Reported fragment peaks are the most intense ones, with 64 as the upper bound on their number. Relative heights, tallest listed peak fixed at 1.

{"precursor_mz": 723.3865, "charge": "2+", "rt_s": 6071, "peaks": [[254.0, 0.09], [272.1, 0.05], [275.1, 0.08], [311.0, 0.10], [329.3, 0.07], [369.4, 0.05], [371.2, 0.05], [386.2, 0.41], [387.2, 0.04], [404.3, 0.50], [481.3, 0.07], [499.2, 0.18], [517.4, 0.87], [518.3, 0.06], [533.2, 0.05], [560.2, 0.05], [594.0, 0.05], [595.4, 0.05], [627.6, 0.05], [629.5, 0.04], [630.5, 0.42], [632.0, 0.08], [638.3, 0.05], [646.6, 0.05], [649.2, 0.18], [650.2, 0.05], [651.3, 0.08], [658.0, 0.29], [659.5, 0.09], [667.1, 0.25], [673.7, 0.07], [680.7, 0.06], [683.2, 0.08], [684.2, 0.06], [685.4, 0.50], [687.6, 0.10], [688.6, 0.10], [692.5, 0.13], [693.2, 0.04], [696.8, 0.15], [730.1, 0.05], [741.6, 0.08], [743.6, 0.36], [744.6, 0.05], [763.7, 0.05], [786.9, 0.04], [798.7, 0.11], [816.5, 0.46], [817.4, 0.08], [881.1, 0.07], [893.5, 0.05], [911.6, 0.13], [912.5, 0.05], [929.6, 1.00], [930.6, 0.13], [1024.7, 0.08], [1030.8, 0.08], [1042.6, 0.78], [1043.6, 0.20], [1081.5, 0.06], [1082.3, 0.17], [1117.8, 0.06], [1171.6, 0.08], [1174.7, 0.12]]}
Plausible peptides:
1) (+42.01)-AGTGSTWLLLEQK (confidence 99%)
PTMs: acetylation on the N-terminus; Formula: C65H104N16O21; Theoretical neutral mass: 1444.7562 Da; Mass error: +1.6 ppm; Explained intensity: 67%; Backbone bonds with an ion: 9 of 12; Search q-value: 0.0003; Measured neutral mass: 1444.758 Da; Stretches of unproven order: G2-T3, T6-W7, Q12-K13
Labelled peaks:
929.6 y7 or b9
517.4 y4
1042.6 b10
685.4 b7-H2O
404.3 y3
816.5 b8
630.5 y5
743.6 y6
658.0 y12-H2O++
667.1 y12++
1043.6 b10 isotope
499.2 b6-H2O
911.6 b9-H2O
1174.7 y10
1171.6 b11
1030.8 y8
1024.7 b10-H2O
817.4 b8 isotope
275.1 y2
329.3 b4
518.3 y4 isotope
1117.8 y9
744.6 y6 isotope
272.1 b3
912.5 b9-H2O isotope

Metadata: Species listed for the study: Triticum aestivum and [Pennisetum] glaucum subsp. monodii. Recorded for this sample: extract: total protein, SDS-PAGE pre-fractionated, in-gel tryptic digest. Digest: trypsin. The spectra come from LTQ Orbitrap Elite, and fragmentation was by CID. Fragment tolerance: 0.5 m/z.